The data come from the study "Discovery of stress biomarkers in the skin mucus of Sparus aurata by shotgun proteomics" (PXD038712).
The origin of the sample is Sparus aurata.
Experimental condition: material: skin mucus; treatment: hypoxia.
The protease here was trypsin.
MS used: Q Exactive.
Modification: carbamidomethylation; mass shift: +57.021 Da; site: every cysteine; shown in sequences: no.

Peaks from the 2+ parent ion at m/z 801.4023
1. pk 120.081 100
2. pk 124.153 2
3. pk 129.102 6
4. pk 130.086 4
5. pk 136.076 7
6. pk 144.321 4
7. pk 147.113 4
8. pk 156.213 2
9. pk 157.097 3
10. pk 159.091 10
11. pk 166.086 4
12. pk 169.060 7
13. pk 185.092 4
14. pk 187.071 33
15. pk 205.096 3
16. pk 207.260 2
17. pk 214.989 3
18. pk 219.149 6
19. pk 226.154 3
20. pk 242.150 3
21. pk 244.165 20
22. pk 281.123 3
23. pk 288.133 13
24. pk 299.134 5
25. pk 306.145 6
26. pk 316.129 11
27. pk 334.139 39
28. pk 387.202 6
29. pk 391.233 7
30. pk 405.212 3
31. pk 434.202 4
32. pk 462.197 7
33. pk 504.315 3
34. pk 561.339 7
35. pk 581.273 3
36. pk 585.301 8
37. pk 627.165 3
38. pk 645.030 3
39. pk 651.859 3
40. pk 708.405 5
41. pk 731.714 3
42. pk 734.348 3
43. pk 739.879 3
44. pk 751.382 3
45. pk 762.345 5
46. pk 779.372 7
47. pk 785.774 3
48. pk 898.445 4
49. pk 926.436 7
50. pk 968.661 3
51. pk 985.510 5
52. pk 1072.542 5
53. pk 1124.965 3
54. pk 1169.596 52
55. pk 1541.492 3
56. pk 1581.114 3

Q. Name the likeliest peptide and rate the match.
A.
1. EGFVPSNYFGLFPK: very high

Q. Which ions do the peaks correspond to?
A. {"y1": 147.113, "y2": 244.165, "y3": 391.233, "y4": 504.315, "y5": 561.339, "y6": 708.405, "y8": 985.510, "y9": 1072.542, "y10": 1169.596, "y10^2": 585.301, "b2": 187.071, "b3": 334.139, "y1-H2O": 129.102, "y1-NH3": 130.086, "y2-H2O": 226.154, "b2-H2O": 169.060, "b3-H2O": 316.129, "a3": 306.145, "PS-CO internal": 157.097, "PS internal": 185.092, "GF internal": 205.096, "PSN-H2O internal": 281.123, "PSN internal": 299.134, "PSNY internal": 462.197, "F immonium": 120.081, "Y immonium": 136.076}